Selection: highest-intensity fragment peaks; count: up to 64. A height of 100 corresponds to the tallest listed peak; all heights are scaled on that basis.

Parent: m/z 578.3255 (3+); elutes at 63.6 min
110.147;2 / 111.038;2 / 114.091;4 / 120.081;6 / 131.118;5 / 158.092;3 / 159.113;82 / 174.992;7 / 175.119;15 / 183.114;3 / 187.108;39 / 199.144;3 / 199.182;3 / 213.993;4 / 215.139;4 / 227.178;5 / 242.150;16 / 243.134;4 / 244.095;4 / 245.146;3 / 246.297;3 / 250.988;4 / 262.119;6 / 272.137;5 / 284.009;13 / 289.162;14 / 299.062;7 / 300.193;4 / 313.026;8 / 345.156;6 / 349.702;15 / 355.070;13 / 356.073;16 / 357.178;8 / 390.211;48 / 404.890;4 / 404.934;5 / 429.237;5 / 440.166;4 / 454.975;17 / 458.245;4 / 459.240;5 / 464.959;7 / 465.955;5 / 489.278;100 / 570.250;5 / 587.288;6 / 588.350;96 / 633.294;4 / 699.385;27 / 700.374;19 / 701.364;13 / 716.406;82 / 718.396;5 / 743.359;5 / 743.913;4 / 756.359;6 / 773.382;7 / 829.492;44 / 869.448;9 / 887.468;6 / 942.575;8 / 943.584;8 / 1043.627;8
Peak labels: y4 489.278, y5 588.350, y6 716.406, a2 159.113, y3 390.211, y7 829.492, b2 187.108, y6-NH3 699.385, LQ internal 242.150, y1 175.119, y6-H2O++ 349.702, y2 289.162, LEN internal 357.178, y8 isotope 943.584, y9 1043.627, y8 942.575, b7-H2O 773.382, immonium F 120.081, NF internal 262.119, b4 429.237, y2-NH3 272.137, IL internal 227.178, TI internal 215.139, b3 300.193, LE internal 243.134, EN internal 244.095, VV internal 199.144, y4++ 245.146, IL-CO internal 199.182, y1-NH3 158.092
Sequence: SVLENFTILQVVTNR
Match probability: 99%
Could also be: none in contention
Modifications: none; Formula: C77H129N21O24; Monoisotopic mass: 1731.9519 Da; Share of listed intensity explained: 75%; Bond coverage: 12 of 14; Observed mass: 1731.955 Da; Residues whose order the peaks leave open: S1-V2, N5-F6

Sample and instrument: Species: Homo sapiens. Fragmented by HCD.